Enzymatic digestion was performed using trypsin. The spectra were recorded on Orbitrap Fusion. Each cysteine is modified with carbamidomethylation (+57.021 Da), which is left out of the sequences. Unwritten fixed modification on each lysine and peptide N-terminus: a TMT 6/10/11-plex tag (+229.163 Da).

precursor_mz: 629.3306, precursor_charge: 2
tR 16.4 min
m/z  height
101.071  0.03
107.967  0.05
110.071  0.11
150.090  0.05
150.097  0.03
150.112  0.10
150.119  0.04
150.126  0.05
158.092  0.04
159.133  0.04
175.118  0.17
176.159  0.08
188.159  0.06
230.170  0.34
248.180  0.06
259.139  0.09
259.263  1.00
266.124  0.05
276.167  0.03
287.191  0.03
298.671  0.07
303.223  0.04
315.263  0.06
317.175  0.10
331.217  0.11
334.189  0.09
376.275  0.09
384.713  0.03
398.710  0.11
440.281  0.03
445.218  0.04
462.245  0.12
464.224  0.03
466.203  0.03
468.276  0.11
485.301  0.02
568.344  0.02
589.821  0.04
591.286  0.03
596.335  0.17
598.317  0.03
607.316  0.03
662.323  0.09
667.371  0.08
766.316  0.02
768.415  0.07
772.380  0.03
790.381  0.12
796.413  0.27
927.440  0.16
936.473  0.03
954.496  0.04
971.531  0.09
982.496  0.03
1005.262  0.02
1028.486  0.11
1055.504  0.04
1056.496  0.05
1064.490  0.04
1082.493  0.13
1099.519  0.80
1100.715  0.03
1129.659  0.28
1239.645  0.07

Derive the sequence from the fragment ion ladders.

The precursor m/z of 629.3306 at charge 2+ translates to a neutral mass of 1256.647 Da.

y ions read from the C-terminal end; the starting point is water plus a proton (19.018):
y1 175.118: +156.100 = R
y2 276.167: +101.049 = T
y3 462.245: +186.078 = W
y4 591.286: +129.041 = E
y5 662.323: +71.037 = A
y6 790.381: +128.058 = Q
y7 927.440: +137.059 = H
Going from the last y ion to the whole peptide (MH+): 330.21 = T with the terminal +229.16

From the N-terminus, the b series, with one proton (1.007) as its origin:
b1 331.217: +330.210 = T with the terminal +229.16
b2 468.276: +137.059 = H
b3 596.335: +128.059 = Q
b4 667.371: +71.036 = A
b5 796.413: +129.042 = E
b6 982.496: +186.083 = W
End of the b ladder to MH+ - H2O: 257.15 = a gap that fits R + T (order open)

Matched to THQAEWTR, 1256.646 Da calc.

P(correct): 99%
Annotated peaks: 101.071 Q immonium; 110.071 H immonium; 158.092 y1-NH3; 175.118 y1; 230.170 intact tag; 259.139 y2-NH3; 276.167 y2; 303.223 a1; 331.217 b1; 334.189 b4^2+; 398.710 b5^2+; 440.281 a2; 445.218 y3-NH3; 462.245 y3; 464.224 y7^2+; 466.203 int(HQAE); 468.276 b2; 568.344 a3; 591.286 y4; 596.335 b3; 662.323 y5; 667.371 b4; 768.415 a5; 790.381 y6; 796.413 b5; 927.440 y7; 954.496 a6; 982.496 b6